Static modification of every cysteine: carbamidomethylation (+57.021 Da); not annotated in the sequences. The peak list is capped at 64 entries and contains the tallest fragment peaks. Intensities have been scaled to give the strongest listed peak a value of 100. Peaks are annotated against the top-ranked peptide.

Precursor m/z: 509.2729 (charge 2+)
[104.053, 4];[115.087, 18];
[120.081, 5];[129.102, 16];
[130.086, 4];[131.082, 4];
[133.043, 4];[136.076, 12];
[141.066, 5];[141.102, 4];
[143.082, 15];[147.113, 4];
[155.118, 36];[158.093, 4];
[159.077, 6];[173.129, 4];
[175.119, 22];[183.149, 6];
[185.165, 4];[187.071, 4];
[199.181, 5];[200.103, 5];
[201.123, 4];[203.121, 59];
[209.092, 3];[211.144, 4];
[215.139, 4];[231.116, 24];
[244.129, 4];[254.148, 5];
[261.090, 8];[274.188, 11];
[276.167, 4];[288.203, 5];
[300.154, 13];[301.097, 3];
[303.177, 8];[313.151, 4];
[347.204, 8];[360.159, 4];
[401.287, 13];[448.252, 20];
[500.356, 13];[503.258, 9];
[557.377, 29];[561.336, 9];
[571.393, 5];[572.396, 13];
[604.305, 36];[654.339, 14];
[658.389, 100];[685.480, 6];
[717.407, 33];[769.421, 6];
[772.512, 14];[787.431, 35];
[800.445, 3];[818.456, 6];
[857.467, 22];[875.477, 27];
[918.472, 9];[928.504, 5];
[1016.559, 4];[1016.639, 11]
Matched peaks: 175.119 is y1, 276.167 is y2, 347.204 is y3, 448.252 is y4, 561.336 is y5, 658.389 is y6, 787.431 is y7, 918.472 is y8, 231.116 is b2, 360.159 is b3, 158.093 is y1-NH3, 769.421 is y7-H2O, 203.121 is a2, 104.053 is imm M
Candidates:
  VMEPLTATR - near certain
Elemental formula: C43H76N12O14S; Monoisotopic mass: 1016.5325 Da; Share of listed intensity explained: 38%; Cleavages seen: 8 of 8; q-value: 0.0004; Neutral mass: 1016.531 Da

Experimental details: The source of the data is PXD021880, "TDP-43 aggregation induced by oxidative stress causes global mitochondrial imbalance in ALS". Sample from Mus musculus. Digestion of the proteins employed trypsin. The measurements were made on Q Exactive HF. These are deconvoluted peaks, so an ion of higher charge, the precursor included, can appear at its 1+ m/z.